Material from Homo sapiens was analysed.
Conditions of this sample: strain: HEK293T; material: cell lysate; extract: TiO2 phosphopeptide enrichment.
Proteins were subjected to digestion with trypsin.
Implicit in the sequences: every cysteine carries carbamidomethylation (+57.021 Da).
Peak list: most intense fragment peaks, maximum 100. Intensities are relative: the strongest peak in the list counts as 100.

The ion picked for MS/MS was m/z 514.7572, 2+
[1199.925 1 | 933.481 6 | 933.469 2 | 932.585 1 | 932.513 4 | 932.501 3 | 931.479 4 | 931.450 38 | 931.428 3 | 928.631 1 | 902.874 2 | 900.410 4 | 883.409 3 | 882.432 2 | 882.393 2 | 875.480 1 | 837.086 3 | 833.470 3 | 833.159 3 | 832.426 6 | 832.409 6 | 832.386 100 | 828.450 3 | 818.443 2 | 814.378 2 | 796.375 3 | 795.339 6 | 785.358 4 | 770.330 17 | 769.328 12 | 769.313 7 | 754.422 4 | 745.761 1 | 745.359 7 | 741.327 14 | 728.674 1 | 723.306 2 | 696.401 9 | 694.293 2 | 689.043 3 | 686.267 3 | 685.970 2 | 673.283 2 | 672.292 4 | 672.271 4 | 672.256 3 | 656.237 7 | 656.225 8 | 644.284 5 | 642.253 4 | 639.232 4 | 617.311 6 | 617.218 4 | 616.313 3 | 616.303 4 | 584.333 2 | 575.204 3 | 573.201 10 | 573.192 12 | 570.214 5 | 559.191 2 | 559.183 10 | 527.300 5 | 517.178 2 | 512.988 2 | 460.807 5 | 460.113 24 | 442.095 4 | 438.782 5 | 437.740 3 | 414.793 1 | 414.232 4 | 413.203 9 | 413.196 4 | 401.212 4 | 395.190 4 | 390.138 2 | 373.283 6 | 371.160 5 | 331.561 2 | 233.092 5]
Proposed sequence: PVSEY[Phospho]IIK
P(correct): 99%
Precursor error: +0.7 ppm
Cleavages seen: 7 of 7
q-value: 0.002
Protein: Biorientation of chromosomes in cell division protein 1-like 1 (BOD1L1, Q8NFC6)
Observed mass: 1027.500 Da
Fragment matches: [(832.386, "y6"), (931.450, "y7"), (460.113, "int(SEY[Phospho])"), (741.327, "a6"), (559.183, "int(VSEY[Phospho])"), (413.203, "b4"), (656.237, "b5"), (745.359, "y5"), (769.313, "b6"), (373.283, "y3"), (395.190, "b4-H2O"), (616.313, "y4"), (814.378, "y6-H2O"), (882.393, "b7")]